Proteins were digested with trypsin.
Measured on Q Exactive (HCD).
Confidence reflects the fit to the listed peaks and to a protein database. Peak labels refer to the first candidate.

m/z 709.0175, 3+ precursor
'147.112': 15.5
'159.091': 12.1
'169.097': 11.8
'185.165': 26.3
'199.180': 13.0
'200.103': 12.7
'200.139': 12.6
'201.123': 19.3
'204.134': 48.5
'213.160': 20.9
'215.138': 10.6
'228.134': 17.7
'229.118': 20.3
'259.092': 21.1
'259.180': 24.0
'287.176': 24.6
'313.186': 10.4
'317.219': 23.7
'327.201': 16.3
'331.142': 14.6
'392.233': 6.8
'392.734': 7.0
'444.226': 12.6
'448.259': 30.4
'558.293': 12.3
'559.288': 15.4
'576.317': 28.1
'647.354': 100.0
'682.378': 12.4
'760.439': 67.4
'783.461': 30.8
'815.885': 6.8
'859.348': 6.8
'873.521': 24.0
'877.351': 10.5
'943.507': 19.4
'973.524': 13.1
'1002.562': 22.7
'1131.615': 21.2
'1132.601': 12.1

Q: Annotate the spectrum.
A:
147.112 y1 +K
204.134 y2 +G
317.219 y3 +L
448.259 y4 +M
576.317 y5 +Q
647.354 y6 +A
760.439 y7 +I
873.521 y8 +L
1002.562 y9 +E
1131.615 y10 +E
229.118 b2 +ID
559.288 y5-NH3
877.351 b8-H2O
201.123 a2
200.103 internal-AQ
259.092 internal-EE
313.186 internal-IAQ
331.142 internal-AQM
444.226 internal-IAQM

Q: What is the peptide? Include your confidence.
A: IDDETSFSVEELIAQMLGK (99%)

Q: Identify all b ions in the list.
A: b2.